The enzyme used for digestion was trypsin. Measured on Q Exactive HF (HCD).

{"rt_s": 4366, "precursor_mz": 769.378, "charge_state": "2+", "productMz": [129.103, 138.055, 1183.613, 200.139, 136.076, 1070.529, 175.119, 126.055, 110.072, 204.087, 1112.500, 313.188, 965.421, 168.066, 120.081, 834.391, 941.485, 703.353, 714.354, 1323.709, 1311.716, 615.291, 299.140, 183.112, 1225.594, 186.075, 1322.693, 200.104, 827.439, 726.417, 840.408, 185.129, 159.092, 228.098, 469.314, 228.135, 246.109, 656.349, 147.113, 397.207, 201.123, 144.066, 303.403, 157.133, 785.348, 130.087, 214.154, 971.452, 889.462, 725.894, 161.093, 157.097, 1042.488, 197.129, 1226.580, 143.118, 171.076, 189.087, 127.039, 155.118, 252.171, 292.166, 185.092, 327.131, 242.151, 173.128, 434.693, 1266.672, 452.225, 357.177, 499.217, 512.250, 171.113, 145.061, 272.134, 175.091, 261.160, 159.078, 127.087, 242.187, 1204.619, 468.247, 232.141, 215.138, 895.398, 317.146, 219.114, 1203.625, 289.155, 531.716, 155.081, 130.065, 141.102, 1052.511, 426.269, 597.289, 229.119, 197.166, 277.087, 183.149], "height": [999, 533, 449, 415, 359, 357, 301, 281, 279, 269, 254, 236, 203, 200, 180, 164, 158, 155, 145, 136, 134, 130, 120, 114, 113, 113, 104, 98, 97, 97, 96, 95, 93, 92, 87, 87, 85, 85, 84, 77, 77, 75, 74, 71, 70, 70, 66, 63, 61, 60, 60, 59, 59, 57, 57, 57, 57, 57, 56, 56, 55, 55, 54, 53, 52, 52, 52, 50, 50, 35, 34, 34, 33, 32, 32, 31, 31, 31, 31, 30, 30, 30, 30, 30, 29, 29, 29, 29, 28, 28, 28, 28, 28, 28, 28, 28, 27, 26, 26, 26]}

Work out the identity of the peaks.
175.12: y1 +R
232.14: y2 +G
703.35: y6
834.39: y7 +M
1112.50: y9 +FM
1225.59: y10 +L
185.13: b2 +LA
313.19: b3 +Q
426.27: b4 +L
157.13: a2
120.08: immonium F

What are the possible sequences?
#1 LAQLFMMSQQQGR, confident, 99%

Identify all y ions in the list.
y1, y2, y6, y7, y9 and y10.

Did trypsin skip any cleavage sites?
No site was missed.

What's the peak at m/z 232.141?
The signal at m/z 232.141 corresponds to y2, namely the last 2 residues (GR), charge 1+.

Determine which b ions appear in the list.
b2, b3 and b4.